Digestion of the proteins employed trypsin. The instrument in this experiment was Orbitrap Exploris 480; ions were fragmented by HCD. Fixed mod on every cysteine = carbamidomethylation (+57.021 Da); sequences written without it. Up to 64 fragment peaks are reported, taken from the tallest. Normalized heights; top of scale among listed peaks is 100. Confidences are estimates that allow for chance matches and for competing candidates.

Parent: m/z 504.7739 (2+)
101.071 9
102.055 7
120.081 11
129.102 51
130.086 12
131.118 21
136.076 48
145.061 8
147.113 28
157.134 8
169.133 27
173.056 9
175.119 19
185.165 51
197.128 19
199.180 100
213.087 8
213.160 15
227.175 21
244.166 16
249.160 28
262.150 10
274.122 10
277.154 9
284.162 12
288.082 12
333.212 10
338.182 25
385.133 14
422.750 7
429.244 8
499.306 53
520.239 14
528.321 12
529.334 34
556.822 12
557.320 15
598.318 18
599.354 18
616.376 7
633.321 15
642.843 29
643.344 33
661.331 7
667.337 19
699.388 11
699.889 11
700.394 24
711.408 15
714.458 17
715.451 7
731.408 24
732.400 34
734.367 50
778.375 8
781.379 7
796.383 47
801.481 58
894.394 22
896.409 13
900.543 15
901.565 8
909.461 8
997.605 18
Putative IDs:
1) VIETIDYR, probability 99%
Chemical formula: C45H73N11O15
Monoisotopic mass: 1007.5288 Da
Intensity explained: 19%
Observed mass: 1007.533 Da
Stretches of unproven order: T4-D6
Peak identities:
101.071 9 unassigned
102.055 7 E immonium
120.081 11 unassigned
129.102 51 unassigned
130.086 12 unassigned
131.118 21 unassigned
136.076 48 Y immonium
145.061 8 unassigned
147.113 28 unassigned
157.134 8 unassigned
169.133 27 unassigned
173.056 9 unassigned
175.119 19 y1
185.165 51 a2
197.128 19 unassigned
199.180 100 unassigned
213.087 8 unassigned
213.160 15 b2
227.175 21 unassigned
244.166 16 unassigned
249.160 28 unassigned
262.150 10 unassigned
274.122 10 unassigned
277.154 9 unassigned
284.162 12 unassigned
288.082 12 unassigned
333.212 10 unassigned
338.182 25 y2
385.133 14 unassigned
422.750 7 unassigned
429.244 8 unassigned
499.306 53 unassigned
520.239 14 unassigned
528.321 12 unassigned
529.334 34 unassigned
556.822 12 unassigned
557.320 15 unassigned
598.318 18 unassigned
599.354 18 unassigned
616.376 7 unassigned
633.321 15 unassigned
642.843 29 unassigned
643.344 33 unassigned
661.331 7 unassigned
667.337 19 y5
699.388 11 unassigned
699.889 11 unassigned
700.394 24 unassigned
711.408 15 unassigned
714.458 17 unassigned
715.451 7 unassigned
731.408 24 unassigned
732.400 34 unassigned
734.367 50 unassigned
778.375 8 y6-H2O
781.379 7 unassigned
796.383 47 y6
801.481 58 unassigned
894.394 22 unassigned
896.409 13 unassigned
900.543 15 unassigned
901.565 8 unassigned
909.461 8 y7
997.605 18 unassigned
Probably mixed in: SGLKPDITTAVNAPK/3 at m/z 504.62, with 145.061 -> b2, 147.113 -> y1, 244.166 -> y2, 429.244 -> y4, 598.318 -> b6, 599.354 -> y6, 700.394 -> y7, 711.408 -> b7